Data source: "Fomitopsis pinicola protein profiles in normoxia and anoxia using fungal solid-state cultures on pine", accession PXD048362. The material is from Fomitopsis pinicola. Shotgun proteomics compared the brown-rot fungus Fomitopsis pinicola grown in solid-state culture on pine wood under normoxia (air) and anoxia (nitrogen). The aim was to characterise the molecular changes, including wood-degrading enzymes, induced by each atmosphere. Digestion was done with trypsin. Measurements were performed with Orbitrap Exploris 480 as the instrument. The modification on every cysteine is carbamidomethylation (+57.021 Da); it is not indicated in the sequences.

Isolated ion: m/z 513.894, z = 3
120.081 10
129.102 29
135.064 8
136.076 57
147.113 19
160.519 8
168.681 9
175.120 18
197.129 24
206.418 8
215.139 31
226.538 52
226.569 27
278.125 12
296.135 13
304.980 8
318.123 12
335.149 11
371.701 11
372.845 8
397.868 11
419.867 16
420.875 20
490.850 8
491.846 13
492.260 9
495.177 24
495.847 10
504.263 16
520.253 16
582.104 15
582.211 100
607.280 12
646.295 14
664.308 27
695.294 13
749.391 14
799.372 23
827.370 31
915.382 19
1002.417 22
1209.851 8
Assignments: 175.120 is y1 +R, 335.149 is y2 +C, 495.177 is y3 +C, 582.211 is y4 +S, 695.294 is y5 +L, 915.382 is y7 +GY, 1002.417 is y8 +S, 318.123 is y2-NH3, 520.253 is b5-H2O, 607.280 is b6-H2O, 664.308 is b7-H2O, 827.370 is b8-H2O, 215.139 is a2, 278.125 is internal SAH-H2O, 296.135 is internal SAH, 136.076 is Y immonium
Peptide call: ELSAHSGYLSCCR, 0.99
Elemental formula: C62H98N20O22S2
Share of listed intensity explained: 51%
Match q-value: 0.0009
From protein: G-protein beta subunit (DAEQUDRAFT_685327, A0A165T4Z8)
Position in protein: 148-160
Precursor neutral mass: 1538.660 Da